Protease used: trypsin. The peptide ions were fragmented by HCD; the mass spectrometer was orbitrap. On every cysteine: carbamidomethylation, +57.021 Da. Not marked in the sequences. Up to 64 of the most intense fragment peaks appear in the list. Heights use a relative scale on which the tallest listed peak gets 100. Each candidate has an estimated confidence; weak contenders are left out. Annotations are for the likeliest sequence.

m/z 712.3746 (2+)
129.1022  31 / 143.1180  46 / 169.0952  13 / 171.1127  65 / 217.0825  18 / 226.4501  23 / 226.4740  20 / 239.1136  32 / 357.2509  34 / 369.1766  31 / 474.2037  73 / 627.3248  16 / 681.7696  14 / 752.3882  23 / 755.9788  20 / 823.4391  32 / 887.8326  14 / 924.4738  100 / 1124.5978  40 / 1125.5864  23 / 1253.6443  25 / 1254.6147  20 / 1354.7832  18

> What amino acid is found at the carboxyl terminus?
Lysine, i.e. K.

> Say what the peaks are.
{"924.47": "y8", "171.11": "b2", "143.12": "a2", "1124.60": "y10", "357.25": "y3", "823.44": "y7", "129.10": "y1-H2O", "369.18": "b4-H2O", "1253.64": "y11", "752.39": "y6", "217.08": "int. ES", "627.32": "y11++"}

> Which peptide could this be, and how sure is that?
AVESITAEEHPLK
Confidence: 0.99
Other candidates: none close

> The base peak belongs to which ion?
At m/z 924.4738 the ion is y8, which denotes the last 8 residues (TAEEHPLK), charge 1+.

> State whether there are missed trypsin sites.
Zero.

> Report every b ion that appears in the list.
b2.

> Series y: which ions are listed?
y3, y6, y7, y8, y10 and y11.